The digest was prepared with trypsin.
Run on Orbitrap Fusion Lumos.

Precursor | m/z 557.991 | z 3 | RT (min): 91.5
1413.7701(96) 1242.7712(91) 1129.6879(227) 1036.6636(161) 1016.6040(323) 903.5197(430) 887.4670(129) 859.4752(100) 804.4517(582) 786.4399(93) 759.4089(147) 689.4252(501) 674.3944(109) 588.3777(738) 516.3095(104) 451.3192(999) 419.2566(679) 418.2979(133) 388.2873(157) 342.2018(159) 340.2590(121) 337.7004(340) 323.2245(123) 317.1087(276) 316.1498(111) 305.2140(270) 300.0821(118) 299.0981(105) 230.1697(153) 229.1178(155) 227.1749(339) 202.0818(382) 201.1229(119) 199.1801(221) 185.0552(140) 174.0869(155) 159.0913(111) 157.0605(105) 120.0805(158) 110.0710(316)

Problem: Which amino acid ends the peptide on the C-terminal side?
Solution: K (lysine).

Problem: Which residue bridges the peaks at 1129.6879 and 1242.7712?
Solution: The step is 113.0833; leucine or isoleucine (L/I) has residue mass 113.0841 and matches it.

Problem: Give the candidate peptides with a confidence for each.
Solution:
1) NSDLLLLVDTHK[TMTpro] (confidence 0.99)

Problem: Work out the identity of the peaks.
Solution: 451.32 y1+ | 588.38 y2+ | 689.43 y3+ | 804.45 y4+ | 903.52 y5+ | 1016.60 y6+ | 1129.69 y7+ | 1242.77 y8+ | 202.08 b2+ | 317.11 b3+ | 786.44 y4-H2O+ | 185.06 b2-NH3+ | 299.10 b3-H2O+ | 300.08 b3-NH3+ | 174.09 a2+ | 199.18 internal LL-CO | 201.12 internal DL-CO | 227.17 internal LL | 229.12 internal DL | 316.15 internal SDL | 340.26 internal LLL | 342.20 internal DLL | 110.07 imm H | 305.21 cleaved tag